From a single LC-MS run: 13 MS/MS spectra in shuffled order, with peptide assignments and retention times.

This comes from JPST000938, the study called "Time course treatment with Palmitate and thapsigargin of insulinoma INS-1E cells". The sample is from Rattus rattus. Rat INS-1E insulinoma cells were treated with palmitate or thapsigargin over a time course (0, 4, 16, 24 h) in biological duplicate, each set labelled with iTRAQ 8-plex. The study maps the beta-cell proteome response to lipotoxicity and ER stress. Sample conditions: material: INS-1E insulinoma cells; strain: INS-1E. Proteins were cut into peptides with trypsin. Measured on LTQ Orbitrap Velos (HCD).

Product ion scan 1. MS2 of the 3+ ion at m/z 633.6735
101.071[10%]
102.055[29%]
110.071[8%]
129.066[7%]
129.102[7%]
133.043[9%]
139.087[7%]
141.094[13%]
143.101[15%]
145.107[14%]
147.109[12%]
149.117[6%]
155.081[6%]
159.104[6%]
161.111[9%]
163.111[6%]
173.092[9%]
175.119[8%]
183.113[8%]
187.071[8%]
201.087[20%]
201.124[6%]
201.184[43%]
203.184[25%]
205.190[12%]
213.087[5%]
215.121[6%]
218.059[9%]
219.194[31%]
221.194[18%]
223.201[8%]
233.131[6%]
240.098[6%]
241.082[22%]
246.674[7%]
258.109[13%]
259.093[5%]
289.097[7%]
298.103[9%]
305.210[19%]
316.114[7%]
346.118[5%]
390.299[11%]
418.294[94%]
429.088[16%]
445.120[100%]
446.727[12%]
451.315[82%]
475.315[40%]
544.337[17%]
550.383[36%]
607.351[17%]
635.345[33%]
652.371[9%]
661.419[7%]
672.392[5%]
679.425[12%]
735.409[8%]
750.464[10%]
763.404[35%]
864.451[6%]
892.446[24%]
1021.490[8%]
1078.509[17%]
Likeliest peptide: [iTRAQ8plex]-LGC[Carbamidomethyl]QEEGAAEVK[iTRAQ8plex]
ID confidence: firm
Fragment annotation: 101.071 -> immonium Q; 102.055 -> immonium E; 133.043 -> immonium C(cam); 240.098 -> internal EGA-H2O; 258.109 -> internal EGA; 298.103 -> internal EEG-H2O; 305.210 -> whole tag; 316.114 -> internal EEG; 346.118 -> internal GC[Carbamidomethyl]Q; 390.299 -> a1; 418.294 -> b1; 451.315 -> y1; 475.315 -> b2; 550.383 -> y2; 607.351 -> a3; 635.345 -> b3; 661.419 -> y3-H2O; 679.425 -> y3; 735.409 -> a4; 750.464 -> y4; 763.404 -> b4; 864.451 -> a5; 892.446 -> b5; 1021.490 -> b6; 1078.509 -> b7
Recorded at 41.4 min

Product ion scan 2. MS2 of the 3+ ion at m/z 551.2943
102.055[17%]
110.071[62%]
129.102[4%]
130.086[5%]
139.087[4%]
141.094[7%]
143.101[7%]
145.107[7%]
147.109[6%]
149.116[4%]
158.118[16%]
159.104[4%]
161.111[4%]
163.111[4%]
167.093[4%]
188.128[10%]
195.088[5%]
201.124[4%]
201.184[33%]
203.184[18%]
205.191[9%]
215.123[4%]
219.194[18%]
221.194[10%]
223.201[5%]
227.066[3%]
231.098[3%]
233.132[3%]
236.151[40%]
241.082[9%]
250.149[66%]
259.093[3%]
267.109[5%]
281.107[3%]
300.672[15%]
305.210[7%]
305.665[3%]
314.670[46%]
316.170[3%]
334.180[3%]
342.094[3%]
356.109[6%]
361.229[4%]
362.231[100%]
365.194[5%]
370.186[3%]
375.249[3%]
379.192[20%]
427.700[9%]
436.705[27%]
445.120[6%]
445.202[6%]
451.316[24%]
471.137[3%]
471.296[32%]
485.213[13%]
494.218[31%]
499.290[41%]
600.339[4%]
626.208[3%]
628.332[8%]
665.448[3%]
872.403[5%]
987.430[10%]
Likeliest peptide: [iTRAQ8plex]-GHEEDDITK[iTRAQ8plex]
ID confidence: firm
Fragment annotation: 102.055 -> immonium E; 110.071 -> immonium H; 231.098 -> internal EE-CO; 241.082 -> internal EE-H2O; 250.149 -> b2++; 259.093 -> internal EE; 267.109 -> internal HE; 305.210 -> whole tag; 305.665 -> b3-H2O++; 314.670 -> b3++; 362.231 -> b1; 370.186 -> b4-H2O++; 379.192 -> b4++; 427.700 -> b5-H2O++; 436.705 -> b5++; 451.316 -> y1; 471.296 -> a2; 485.213 -> b6-H2O++; 494.218 -> b6++; 499.290 -> b2; 600.339 -> a3; 628.332 -> b3; 665.448 -> y3; 872.403 -> b5; 987.430 -> b6
Recorded at 12.3 min

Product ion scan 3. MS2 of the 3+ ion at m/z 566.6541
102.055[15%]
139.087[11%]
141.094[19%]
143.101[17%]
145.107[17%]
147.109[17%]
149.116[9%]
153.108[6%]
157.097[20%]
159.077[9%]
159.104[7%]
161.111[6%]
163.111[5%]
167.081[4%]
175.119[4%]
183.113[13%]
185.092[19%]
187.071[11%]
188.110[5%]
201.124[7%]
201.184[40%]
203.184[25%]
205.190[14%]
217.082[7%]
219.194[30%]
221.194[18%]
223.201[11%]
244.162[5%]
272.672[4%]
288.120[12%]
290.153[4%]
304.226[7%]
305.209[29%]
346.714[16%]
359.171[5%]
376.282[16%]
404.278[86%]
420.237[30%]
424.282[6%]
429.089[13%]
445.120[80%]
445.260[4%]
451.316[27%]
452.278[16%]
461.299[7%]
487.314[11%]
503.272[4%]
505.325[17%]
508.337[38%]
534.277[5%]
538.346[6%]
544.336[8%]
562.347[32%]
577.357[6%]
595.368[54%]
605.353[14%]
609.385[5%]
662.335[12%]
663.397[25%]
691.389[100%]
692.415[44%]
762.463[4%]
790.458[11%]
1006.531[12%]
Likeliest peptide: [iTRAQ8plex]-VTGEVTDPSGK[iTRAQ8plex]
ID confidence: firm
Fragment annotation: 102.055 -> immonium E; 157.097 -> internal PS-CO; 159.077 -> internal TG; 167.081 -> internal PS-H2O; 183.113 -> internal VT-H2O; 185.092 -> internal PS; 187.071 -> internal GE; 201.124 -> internal VT; 217.082 -> internal TD; 288.120 -> internal TGE; 305.209 -> whole tag; 346.714 -> y4++; 376.282 -> a1; 404.278 -> b1; 451.316 -> y1; 487.314 -> b2-H2O; 505.325 -> b2; 508.337 -> y2; 544.336 -> b3-H2O; 562.347 -> b3; 577.357 -> y3-H2O; 595.368 -> y3; 663.397 -> a4; 691.389 -> b4; 692.415 -> y4; 762.463 -> a5; 790.458 -> b5; 1006.531 -> b7
Recorded at 37.6 min

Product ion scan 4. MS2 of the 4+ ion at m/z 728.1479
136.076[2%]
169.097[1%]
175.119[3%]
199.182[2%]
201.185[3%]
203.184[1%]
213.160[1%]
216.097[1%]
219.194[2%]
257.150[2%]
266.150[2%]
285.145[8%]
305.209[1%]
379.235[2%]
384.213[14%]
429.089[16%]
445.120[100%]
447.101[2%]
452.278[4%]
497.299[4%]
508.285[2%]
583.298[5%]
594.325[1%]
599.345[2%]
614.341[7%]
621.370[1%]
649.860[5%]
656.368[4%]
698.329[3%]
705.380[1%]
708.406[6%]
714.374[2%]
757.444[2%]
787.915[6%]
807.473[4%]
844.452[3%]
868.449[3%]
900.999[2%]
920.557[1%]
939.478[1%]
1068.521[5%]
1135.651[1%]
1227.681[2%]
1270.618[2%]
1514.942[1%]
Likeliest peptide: [iTRAQ8plex]-FFGPDAEISQPPALSQLVSLYLGR
ID confidence: firm
Fragment annotation: 136.076 -> immonium Y; 175.119 -> y1; 305.209 -> whole tag; 452.278 -> b1; 508.285 -> y4; 599.345 -> b2; 621.370 -> y5; 656.368 -> b3; 708.406 -> y6; 757.444 -> y14++; 807.473 -> y7; 868.449 -> b5; 920.557 -> y8; 939.478 -> b6; 1068.521 -> b7; 1135.651 -> y10
Recorded at 96.8 min

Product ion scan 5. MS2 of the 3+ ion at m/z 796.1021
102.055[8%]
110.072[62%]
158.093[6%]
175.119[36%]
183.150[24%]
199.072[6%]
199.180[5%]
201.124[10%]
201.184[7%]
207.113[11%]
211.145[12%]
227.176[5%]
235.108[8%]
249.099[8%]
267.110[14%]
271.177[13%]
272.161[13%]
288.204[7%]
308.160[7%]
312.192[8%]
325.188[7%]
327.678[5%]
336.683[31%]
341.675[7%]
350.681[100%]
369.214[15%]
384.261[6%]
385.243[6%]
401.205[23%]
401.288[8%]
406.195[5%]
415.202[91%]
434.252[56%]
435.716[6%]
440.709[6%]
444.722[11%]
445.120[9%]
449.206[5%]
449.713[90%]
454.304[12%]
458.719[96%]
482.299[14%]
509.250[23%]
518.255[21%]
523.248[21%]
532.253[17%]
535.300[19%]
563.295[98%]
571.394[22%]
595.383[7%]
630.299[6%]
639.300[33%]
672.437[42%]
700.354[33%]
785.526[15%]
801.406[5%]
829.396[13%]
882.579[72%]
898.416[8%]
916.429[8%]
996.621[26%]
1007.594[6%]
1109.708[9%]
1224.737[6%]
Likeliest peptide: [iTRAQ8plex]-EEHESFVDINPLTGIILR
ID confidence: firm
Fragment annotation: 102.055 -> immonium E; 110.072 -> immonium H; 158.093 -> y1-NH3; 175.119 -> y1; 183.150 -> internal PL-CO; 199.180 -> internal II-CO; 207.113 -> internal SF-CO; 211.145 -> internal PL; 227.176 -> internal II; 235.108 -> internal SF; 249.099 -> internal EH-H2O; 267.110 -> internal EH; 271.177 -> y2-NH3; 272.161 -> internal LTG; 288.204 -> y2; 312.192 -> internal PLT; 325.188 -> internal INP; 341.675 -> b3-H2O++; 350.681 -> b3++; 369.214 -> internal PLTG; 384.261 -> y3-NH3; 385.243 -> internal LTGI; 401.288 -> y3; 406.195 -> b4-H2O++; 415.202 -> b4++; 434.252 -> b1; 449.206 -> internal SFVD; 449.713 -> b5-H2O++; 458.719 -> b5++; 482.299 -> internal PLTGI; 523.248 -> b6-H2O++; 532.253 -> b6++; 535.300 -> a2; 563.295 -> b2; 571.394 -> y5; 595.383 -> internal PLTGII; 630.299 -> b8-H2O++; 639.300 -> b8++; 672.437 -> y6; 700.354 -> b3; 785.526 -> y7; 801.406 -> a4; 829.396 -> b4; 882.579 -> y8; 898.416 -> b5-H2O; 916.429 -> b5; 996.621 -> y9; 1109.708 -> y10; 1224.737 -> y11
Recorded at 80.6 min

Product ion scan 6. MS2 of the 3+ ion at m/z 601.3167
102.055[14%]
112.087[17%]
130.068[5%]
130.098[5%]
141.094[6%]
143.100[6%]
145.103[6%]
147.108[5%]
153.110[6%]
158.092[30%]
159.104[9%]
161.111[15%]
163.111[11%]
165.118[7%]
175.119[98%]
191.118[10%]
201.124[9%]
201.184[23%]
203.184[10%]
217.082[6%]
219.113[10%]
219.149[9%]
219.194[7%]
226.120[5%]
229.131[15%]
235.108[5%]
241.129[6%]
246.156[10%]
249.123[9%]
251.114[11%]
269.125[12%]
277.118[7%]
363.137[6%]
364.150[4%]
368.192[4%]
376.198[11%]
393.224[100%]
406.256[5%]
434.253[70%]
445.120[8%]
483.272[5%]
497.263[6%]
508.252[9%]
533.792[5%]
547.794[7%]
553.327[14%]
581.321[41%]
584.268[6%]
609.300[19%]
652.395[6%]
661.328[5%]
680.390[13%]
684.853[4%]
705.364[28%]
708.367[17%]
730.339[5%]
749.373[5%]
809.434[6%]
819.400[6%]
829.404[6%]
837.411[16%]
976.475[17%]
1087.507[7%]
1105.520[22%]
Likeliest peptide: [iTRAQ8plex]-EFVEREVTDFAR
ID confidence: firm
Fragment annotation: 102.055 -> immonium E; 112.087 -> immonium R-NH3; 158.092 -> y1-NH3; 175.119 -> y1; 191.118 -> internal FA-CO; 201.124 -> internal VT; 217.082 -> internal TD; 219.113 -> internal FA; 229.131 -> y2-NH3; 246.156 -> y2; 364.150 -> internal TDF; 376.198 -> y3-NH3; 393.224 -> y3; 406.256 -> a1; 434.253 -> b1; 483.272 -> b5++; 497.263 -> y8++; 508.252 -> y4; 547.794 -> b6++; 553.327 -> a2; 581.321 -> b2; 609.300 -> y5; 652.395 -> a3; 680.390 -> b3; 684.853 -> y11++; 705.364 -> b9++; 708.367 -> y6; 809.434 -> b4; 819.400 -> y7-H2O; 837.411 -> y7; 976.475 -> y8-NH3; 1105.520 -> y9-NH3
Recorded at 65.5 min

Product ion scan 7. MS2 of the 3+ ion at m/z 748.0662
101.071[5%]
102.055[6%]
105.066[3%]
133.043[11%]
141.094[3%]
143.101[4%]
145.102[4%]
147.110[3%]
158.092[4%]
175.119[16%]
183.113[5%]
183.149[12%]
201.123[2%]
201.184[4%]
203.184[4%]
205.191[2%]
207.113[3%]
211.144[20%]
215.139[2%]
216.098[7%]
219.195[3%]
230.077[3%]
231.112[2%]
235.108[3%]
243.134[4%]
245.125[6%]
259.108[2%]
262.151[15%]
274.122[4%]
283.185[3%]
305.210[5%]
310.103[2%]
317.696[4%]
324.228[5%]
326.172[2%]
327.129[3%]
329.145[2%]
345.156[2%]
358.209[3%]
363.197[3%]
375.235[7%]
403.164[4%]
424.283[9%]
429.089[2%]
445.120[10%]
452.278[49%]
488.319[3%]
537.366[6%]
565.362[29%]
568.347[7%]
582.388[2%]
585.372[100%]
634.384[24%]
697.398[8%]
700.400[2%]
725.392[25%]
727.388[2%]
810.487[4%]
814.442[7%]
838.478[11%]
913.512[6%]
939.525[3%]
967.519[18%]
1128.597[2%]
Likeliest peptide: [iTRAQ8plex]-FLC[Carbamidomethyl]LEFSQVNDPLISR
ID confidence: firm
Fragment annotation: 101.071 -> immonium Q; 102.055 -> immonium E; 133.043 -> immonium C(cam); 158.092 -> y1-NH3; 175.119 -> y1; 183.113 -> internal IS-H2O; 183.149 -> internal PL-CO; 201.123 -> internal IS; 207.113 -> internal FS-CO; 211.144 -> internal PL; 215.139 -> internal LE-CO; 216.098 -> internal SQ; 230.077 -> internal ND; 235.108 -> internal FS; 243.134 -> internal LE; 245.125 -> y2-NH3; 262.151 -> y2; 274.122 -> internal LC[Carbamidomethyl]; 305.210 -> whole tag; 324.228 -> internal PLI; 326.172 -> internal DPL; 327.129 -> internal NDP; 329.145 -> internal VND; 358.209 -> y3-NH3; 375.235 -> y3; 403.164 -> internal C[Carbamidomethyl]LE; 424.283 -> a1; 452.278 -> b1; 488.319 -> y4; 537.366 -> a2; 565.362 -> b2; 568.347 -> y5-NH3; 585.372 -> y5; 697.398 -> a3; 700.400 -> y6; 725.392 -> b3; 810.487 -> a4; 814.442 -> y7; 838.478 -> b4; 913.512 -> y8; 939.525 -> a5; 967.519 -> b5; 1128.597 -> y10
Recorded at 84.7 min

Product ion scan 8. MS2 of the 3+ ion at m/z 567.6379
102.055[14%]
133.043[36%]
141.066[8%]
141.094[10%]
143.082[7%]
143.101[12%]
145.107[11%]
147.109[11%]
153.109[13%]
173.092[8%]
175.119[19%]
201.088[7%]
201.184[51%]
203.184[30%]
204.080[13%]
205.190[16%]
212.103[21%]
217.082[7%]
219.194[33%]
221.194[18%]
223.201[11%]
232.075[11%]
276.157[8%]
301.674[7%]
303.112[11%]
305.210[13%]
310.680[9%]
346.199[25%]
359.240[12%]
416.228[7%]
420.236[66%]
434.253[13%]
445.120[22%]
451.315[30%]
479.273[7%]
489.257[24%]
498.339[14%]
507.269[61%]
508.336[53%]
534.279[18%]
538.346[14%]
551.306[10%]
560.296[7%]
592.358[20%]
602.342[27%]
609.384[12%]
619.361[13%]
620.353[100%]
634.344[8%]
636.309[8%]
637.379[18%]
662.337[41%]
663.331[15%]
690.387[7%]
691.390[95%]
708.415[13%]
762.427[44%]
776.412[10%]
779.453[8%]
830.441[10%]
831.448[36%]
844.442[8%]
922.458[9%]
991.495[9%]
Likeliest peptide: [iTRAQ8plex]-DSLAAC[Carbamidomethyl]AAEGK[iTRAQ8plex]
ID confidence: firm
Fragment annotation: 102.055 -> immonium E; 133.043 -> immonium C(cam); 143.082 -> internal AA; 173.092 -> internal AE-CO; 201.088 -> internal AE; 204.080 -> internal AC[Carbamidomethyl]-CO; 232.075 -> internal AC[Carbamidomethyl]; 303.112 -> internal AAC[Carbamidomethyl]; 305.210 -> whole tag; 310.680 -> y3-NH3++; 346.199 -> y4-NH3++; 420.236 -> b1; 451.315 -> y1; 479.273 -> a2; 489.257 -> b2-H2O; 507.269 -> b2; 508.336 -> y2; 592.358 -> a3; 602.342 -> b3-H2O; 619.361 -> y3-H2O; 620.353 -> b3; 637.379 -> y3; 691.390 -> b4; 708.415 -> y4; 762.427 -> b5; 779.453 -> y5; 922.458 -> b6
Recorded at 42.3 min

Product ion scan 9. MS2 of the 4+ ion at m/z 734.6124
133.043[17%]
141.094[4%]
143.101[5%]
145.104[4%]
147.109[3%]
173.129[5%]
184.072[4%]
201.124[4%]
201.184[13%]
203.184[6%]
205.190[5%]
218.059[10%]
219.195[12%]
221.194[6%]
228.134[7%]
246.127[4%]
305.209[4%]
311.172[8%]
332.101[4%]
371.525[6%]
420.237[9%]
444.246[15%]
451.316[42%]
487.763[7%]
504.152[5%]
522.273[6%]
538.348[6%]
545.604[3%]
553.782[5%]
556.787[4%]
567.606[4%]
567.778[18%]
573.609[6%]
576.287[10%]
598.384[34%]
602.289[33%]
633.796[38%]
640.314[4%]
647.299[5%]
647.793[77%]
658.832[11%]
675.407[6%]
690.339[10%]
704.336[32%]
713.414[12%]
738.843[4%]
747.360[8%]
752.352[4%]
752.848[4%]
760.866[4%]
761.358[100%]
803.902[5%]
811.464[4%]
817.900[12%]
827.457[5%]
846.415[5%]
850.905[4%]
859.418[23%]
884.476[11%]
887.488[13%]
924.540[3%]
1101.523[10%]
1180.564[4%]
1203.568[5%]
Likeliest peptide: [iTRAQ8plex]-DRVPDSC[Carbamidomethyl]C[Carbamidomethyl]INITVGC[Carbamidomethyl]GNDFK[iTRAQ8plex]
ID confidence: firm
Fragment annotation: 133.043 -> immonium C(cam); 173.129 -> internal TV-CO; 201.124 -> internal TV; 218.059 -> internal GC[Carbamidomethyl]; 228.134 -> internal IN; 305.209 -> whole tag; 332.101 -> internal C[Carbamidomethyl]GN; 420.237 -> b1; 444.246 -> b5++; 451.316 -> y1; 487.763 -> b6++; 567.778 -> b7++; 598.384 -> y2; 647.793 -> b8++; 675.407 -> b3; 704.336 -> b9++; 713.414 -> y3; 752.352 -> b10-H2O++; 752.848 -> b10-NH3++; 761.358 -> b10++; 817.900 -> b11++; 827.457 -> y4; 859.418 -> b12-H2O++; 884.476 -> y5; 887.488 -> b5; 1101.523 -> y7; 1180.564 -> y18++
Recorded at 59.7 min

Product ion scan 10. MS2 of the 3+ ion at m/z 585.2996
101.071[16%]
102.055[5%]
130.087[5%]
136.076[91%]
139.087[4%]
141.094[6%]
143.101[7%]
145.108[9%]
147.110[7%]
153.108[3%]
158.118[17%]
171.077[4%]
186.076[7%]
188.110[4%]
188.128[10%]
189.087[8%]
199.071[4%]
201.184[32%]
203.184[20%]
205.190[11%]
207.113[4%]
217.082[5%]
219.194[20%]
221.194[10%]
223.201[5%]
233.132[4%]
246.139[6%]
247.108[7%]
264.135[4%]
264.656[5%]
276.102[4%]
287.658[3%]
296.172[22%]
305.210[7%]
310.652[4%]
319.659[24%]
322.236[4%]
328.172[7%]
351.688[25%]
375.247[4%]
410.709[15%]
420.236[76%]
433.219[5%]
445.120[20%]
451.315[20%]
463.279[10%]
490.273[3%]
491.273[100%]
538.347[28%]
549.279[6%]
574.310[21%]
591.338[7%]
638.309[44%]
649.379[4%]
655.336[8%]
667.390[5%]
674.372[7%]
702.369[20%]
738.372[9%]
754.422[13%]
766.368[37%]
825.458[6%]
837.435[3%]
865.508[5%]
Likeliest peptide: [iTRAQ8plex]-DAM[Oxidation]QYASESK[iTRAQ8plex]
ID confidence: firm
Fragment annotation: 101.071 -> immonium Q; 102.055 -> immonium E; 136.076 -> immonium Y; 189.087 -> internal SE-CO; 199.071 -> internal SE-H2O; 217.082 -> internal SE; 276.102 -> internal M[Oxidation]Q; 305.210 -> whole tag; 420.236 -> b1; 451.315 -> y1; 463.279 -> a2; 491.273 -> b2; 538.347 -> y2; 574.310 -> b3-CH4SO; 638.309 -> b3; 649.379 -> y3-H2O; 667.390 -> y3; 702.369 -> b4-CH4SO; 738.372 -> a4; 754.422 -> y4; 766.368 -> b4; 825.458 -> y5
Recorded at 15.8 min

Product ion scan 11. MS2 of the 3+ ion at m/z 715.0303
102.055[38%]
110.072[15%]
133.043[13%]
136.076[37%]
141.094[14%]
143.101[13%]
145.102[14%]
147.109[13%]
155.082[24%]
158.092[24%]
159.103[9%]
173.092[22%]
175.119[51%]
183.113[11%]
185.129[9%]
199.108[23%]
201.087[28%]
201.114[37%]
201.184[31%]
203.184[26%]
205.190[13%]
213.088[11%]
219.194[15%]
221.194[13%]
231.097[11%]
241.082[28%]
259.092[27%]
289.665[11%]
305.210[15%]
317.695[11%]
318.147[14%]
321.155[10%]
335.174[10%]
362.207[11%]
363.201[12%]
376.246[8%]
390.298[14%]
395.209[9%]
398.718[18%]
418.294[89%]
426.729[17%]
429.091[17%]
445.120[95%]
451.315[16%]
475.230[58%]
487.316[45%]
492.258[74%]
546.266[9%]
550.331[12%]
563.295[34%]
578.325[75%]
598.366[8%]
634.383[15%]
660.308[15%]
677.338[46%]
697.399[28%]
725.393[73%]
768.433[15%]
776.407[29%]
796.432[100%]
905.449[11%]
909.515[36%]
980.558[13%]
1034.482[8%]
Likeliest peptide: [iTRAQ8plex]-LC[Carbamidomethyl]FAIAEEEVNAPGYR
ID confidence: firm
Fragment annotation: 102.055 -> immonium E; 133.043 -> immonium C(cam); 136.076 -> immonium Y; 155.082 -> internal PG; 158.092 -> y1-NH3; 173.092 -> internal AE-CO; 175.119 -> y1; 185.129 -> internal AI; 201.087 -> internal AE; 231.097 -> internal EE-CO; 241.082 -> internal EE-H2O; 259.092 -> internal EE; 305.210 -> whole tag; 318.147 -> internal PGY; 321.155 -> y2-NH3; 390.298 -> a1; 395.209 -> y3; 418.294 -> b1; 475.230 -> y4-NH3; 492.258 -> y4; 546.266 -> y5-NH3; 550.331 -> a2; 563.295 -> y5; 578.325 -> b2; 660.308 -> y6-NH3; 677.338 -> y6; 697.399 -> a3; 725.393 -> b3; 768.433 -> a4; 776.407 -> y7; 796.432 -> b4; 905.449 -> y8; 909.515 -> b5; 980.558 -> b6; 1034.482 -> y9
Recorded at 74.0 min

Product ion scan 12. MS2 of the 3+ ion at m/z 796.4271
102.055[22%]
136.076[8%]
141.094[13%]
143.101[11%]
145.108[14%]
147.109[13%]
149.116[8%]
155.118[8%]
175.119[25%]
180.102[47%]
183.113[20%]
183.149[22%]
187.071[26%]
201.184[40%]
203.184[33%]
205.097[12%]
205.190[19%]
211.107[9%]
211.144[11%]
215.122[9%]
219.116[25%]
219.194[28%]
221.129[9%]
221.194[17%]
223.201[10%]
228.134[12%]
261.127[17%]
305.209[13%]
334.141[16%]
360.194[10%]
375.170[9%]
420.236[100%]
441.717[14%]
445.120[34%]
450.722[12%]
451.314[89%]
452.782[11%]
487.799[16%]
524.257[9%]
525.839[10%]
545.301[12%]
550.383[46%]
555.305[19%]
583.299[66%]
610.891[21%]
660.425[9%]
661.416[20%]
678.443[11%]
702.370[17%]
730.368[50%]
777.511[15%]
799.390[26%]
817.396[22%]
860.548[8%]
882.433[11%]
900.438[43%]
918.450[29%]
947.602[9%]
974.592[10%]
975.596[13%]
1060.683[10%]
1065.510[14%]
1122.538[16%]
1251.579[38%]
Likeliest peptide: [iTRAQ8plex]-DYFSTFGEVLM[Oxidation]VQVK[iTRAQ8plex]
ID confidence: firm
Fragment annotation: 102.055 -> immonium E; 136.076 -> immonium Y; 187.071 -> internal GE; 205.097 -> internal FG; 228.134 -> internal VQ; 261.127 -> internal LM[Oxidation]; 305.209 -> whole tag; 334.141 -> internal FGE; 360.194 -> internal VLM[Oxidation]; 375.170 -> internal M[Oxidation]VQ; 420.236 -> b1; 451.314 -> y1; 550.383 -> y2; 555.305 -> a2; 583.299 -> b2; 660.425 -> y3-H2O; 661.416 -> y3-NH3; 678.443 -> y3; 702.370 -> a3; 730.368 -> b3; 777.511 -> y4; 799.390 -> b4-H2O; 817.396 -> b4; 860.548 -> y5-CH4SO; 900.438 -> b5-H2O; 918.450 -> b5; 1065.510 -> b6; 1122.538 -> b7; 1251.579 -> b8
Recorded at 81.1 min

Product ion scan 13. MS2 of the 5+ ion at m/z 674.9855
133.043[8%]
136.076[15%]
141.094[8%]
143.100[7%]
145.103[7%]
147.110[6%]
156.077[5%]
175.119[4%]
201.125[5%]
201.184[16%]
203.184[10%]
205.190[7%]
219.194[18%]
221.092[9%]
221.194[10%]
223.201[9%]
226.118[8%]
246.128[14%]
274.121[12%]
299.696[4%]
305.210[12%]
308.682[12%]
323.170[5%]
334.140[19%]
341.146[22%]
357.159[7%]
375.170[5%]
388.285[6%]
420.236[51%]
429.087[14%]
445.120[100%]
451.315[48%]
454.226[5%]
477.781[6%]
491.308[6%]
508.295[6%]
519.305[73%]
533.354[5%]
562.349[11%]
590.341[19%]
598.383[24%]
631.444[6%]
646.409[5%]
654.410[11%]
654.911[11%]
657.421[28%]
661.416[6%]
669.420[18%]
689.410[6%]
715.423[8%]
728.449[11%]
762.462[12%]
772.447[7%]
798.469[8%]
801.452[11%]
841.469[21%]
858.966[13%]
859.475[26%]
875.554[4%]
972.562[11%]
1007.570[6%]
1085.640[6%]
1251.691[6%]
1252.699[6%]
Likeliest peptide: [iTRAQ8plex]-DVPVGSIIC[Carbamidomethyl]ITVEK[iTRAQ8plex]PQDIEAFK[iTRAQ8plex]
ID confidence: firm
Fragment annotation: 133.043 -> immonium C(cam); 299.696 -> y2++; 305.210 -> whole tag; 341.146 -> internal PQD; 357.159 -> internal C[Carbamidomethyl]IT-H2O; 375.170 -> internal C[Carbamidomethyl]IT; 420.236 -> b1; 451.315 -> y1; 454.226 -> internal PQDI; 491.308 -> a2; 519.305 -> b2; 598.383 -> y2; 661.416 -> internal VEK[iTRAQ8plex]; 669.420 -> y3; 715.423 -> b4; 762.462 -> internal TVEK[iTRAQ8plex]; 772.447 -> b5; 798.469 -> y4; 841.469 -> b6-H2O; 859.475 -> b6; 972.562 -> b7; 1085.640 -> b8; 1251.691 -> y8; 1252.699 -> y8 13C
Recorded at 78.3 min